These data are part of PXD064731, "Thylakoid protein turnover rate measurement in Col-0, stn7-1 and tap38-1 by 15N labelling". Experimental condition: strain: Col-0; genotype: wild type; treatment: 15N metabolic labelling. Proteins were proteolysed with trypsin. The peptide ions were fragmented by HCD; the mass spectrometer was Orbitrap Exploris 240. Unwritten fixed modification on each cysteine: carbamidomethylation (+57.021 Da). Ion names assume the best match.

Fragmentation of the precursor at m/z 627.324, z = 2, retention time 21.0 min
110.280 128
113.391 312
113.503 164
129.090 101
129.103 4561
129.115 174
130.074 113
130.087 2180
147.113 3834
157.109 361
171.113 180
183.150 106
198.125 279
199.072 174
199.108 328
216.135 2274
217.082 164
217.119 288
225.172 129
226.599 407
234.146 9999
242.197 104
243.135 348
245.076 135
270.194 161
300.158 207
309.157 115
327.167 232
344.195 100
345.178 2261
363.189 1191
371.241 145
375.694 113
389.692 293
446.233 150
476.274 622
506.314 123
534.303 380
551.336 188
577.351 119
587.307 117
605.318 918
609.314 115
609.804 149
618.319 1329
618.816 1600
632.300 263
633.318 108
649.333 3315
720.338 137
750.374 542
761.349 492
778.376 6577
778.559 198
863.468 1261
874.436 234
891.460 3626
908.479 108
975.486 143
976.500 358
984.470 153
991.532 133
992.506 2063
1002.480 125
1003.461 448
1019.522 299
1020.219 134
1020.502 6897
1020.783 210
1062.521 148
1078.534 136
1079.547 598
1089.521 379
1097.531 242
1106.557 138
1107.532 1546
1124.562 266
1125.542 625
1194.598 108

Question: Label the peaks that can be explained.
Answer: 147.113 -> y1 | 234.146 -> y2 | 363.189 -> y3 | 476.274 -> y4 | 605.318 -> y5 | 720.338 -> y6 | 1097.531 -> y9 | 270.194 -> b2 | 371.241 -> b3 | 534.303 -> b4 | 649.333 -> b5 | 778.376 -> b6 | 389.692 -> b6++ | 891.460 -> b7 | 446.233 -> b7++ | 1020.502 -> b8 | 1107.532 -> b9 | 129.103 -> y1-H2O | 130.087 -> y1-NH3 | 216.135 -> y2-H2O | 217.119 -> y2-NH3 | 345.178 -> y3-H2O | 587.307 -> y5-H2O | 632.300 -> b5-NH3 | 761.349 -> b6-NH3 | 874.436 -> b7-NH3 | 1089.521 -> b9-H2O | 129.115 -> a1 | 242.197 -> a2 | 506.314 -> a4 | 863.468 -> a7 | 992.506 -> a8 | 1079.547 -> a9 | 618.319 -> p-H2O++ | 618.816 -> p-NH3++ | 199.072 -> internal Q[+0.9840]S-H2O | 217.082 -> internal Q[+0.9840]S | 243.135 -> internal EI | 245.076 -> internal DE

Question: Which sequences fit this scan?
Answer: RLTYDEIQ[+0.9840]SK
Confidence in the match: 99%
Lower-ranked matches: none close

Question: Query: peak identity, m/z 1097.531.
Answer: The peak at m/z 1097.531 belongs to y9, i.e. the last 9 residues (LTYDEIQSK), charge 1+.

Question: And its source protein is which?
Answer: Oxygen-evolving enhancer protein 1-1, chloroplastic (PSBO1, P23321), residues 91 to 100; the same sequence is also encoded elsewhere (other genes: 5).